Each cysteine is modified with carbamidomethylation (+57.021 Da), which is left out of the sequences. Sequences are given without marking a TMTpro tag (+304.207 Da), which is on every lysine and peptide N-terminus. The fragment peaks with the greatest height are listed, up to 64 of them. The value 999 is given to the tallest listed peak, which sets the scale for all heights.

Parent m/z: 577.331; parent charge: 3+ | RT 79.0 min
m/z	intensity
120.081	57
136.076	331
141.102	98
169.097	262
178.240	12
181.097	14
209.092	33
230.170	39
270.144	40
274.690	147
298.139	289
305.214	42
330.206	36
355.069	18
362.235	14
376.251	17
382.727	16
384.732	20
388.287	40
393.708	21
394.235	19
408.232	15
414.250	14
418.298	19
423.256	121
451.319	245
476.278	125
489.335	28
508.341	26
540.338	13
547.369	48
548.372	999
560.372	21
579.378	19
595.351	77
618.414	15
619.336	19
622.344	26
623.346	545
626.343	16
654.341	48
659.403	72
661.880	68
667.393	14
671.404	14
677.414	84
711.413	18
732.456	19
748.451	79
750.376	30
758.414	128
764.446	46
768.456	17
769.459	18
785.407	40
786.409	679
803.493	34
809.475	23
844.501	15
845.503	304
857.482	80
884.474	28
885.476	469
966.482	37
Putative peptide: GNFYVPAEPK
Conf.: 0.99
Modifications: only the fixed ones; Chemical formula: C69[13C]14H126N14[15N]4O21; From protein: Large ribosomal subunit protein uL30 (RPL7, P18124); Organism: Homo sapiens; Residues whose order the peaks leave open: none
Interpreted peaks: imm. F (120.081), imm. Y (136.076), PA-CO internal (141.102), PA internal (169.097), y2 2+ (274.690), PAE internal (298.139), whole tag (305.214), y3-H2O 2+ (330.206), b1 (362.235), y5-H2O 2+ (414.250), y5 2+ (423.256), y1 (451.319), b2 (476.278), y2 (548.372), a3 (595.351), y8-NH3 2+ (619.336), b3 (623.346), y3-H2O (659.403), y3 (677.414), y4 (748.451), a4 (758.414), b4 (786.409), y5 (845.503), a5 (857.482), b5 (885.476)

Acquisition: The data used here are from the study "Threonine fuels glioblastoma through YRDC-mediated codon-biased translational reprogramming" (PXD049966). In terms of species, the sample is from Homo sapiens. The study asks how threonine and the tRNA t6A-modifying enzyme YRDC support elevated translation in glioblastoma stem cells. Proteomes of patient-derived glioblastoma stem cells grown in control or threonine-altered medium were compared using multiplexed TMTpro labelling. Recorded for this sample: strain: GSC456; material: glioblastoma stem cells; health: glioblastoma; fraction: 04. Proteins were subjected to digestion with trypsin. Spectra from Orbitrap Fusion Lumos, fragmentation method HCD.